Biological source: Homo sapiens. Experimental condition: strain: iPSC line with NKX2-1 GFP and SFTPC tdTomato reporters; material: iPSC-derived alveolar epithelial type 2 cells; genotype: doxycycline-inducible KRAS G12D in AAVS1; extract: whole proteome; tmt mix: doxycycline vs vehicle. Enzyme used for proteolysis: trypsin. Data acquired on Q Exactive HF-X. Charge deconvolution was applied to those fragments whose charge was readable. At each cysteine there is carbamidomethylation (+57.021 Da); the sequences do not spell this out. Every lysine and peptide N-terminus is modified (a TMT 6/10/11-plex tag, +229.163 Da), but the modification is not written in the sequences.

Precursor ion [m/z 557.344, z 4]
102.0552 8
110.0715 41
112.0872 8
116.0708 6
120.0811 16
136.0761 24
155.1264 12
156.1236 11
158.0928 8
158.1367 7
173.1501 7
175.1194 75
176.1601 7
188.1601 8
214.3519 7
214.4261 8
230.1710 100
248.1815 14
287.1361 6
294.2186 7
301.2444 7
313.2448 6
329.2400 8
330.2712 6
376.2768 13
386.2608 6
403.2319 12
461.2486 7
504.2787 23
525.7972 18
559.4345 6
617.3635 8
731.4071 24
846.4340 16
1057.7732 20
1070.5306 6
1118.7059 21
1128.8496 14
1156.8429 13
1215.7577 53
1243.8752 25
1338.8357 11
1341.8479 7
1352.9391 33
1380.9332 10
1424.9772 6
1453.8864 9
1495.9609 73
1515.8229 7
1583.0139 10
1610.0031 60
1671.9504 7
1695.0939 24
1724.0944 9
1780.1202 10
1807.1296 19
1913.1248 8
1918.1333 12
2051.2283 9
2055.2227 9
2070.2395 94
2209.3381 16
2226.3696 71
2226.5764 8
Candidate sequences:
- KLKVSHDNLTVER (very strong)
Modifications: only the fixed ones
Molecular formula: C90[13C]12H175N24[15N]3O27
Calculated mass: 2225.3464 Da
Bond coverage: 10 of 12
Protein match: E3 ubiquitin-protein ligase Midline-1 (MID1, O15344)
Position in protein: 496-508
Protein's organism: Homo sapiens
Precursor neutral mass: 2225.347 Da
Order taken from the database: L2-K3, V11-E12
Marked peaks:
102.0552 8 Imm-E
110.0715 41 Imm-H
112.0872 8 Imm-R-NH3
116.0708 6 ?
120.0811 16 ?
136.0761 24 ?
155.1264 12 ?
156.1236 11 ?
158.0928 8 y1-NH3
158.1367 7 ?
173.1501 7 ?
175.1194 75 y1
176.1601 7 ?
188.1601 8 ?
214.3519 7 ?
214.4261 8 ?
230.1710 100 whole tag
248.1815 14 ?
287.1361 6 y2-NH3
294.2186 7 b1^2
301.2444 7 ?
313.2448 6 ?
329.2400 8 ?
330.2712 6 ?
376.2768 13 ?
386.2608 6 ?
403.2319 12 y3
461.2486 7 ?
504.2787 23 y4
525.7972 18 ?
559.4345 6 a1
617.3635 8 y5
731.4071 24 y6
846.4340 16 y7
1057.7732 20 b3
1070.5306 6 y9
1118.7059 21 ?
1128.8496 14 a4
1156.8429 13 b4
1215.7577 53 ?
1243.8752 25 b5
1338.8357 11 ?
1341.8479 7 ?
1352.9391 33 a6
1380.9332 10 b6
1424.9772 6 ?
1453.8864 9 ?
1495.9609 73 b7
1515.8229 7 ?
1583.0139 10 ?
1610.0031 60 b8
1671.9504 7 ?
1695.0939 24 ?
1724.0944 9 ?
1780.1202 10 ?
1807.1296 19 ?
1913.1248 8 ?
1918.1333 12 ?
2051.2283 9 ?
2055.2227 9 ?
2070.2395 94 ?
2209.3381 16 ?
2226.3696 71 precursor
2226.5764 8 ?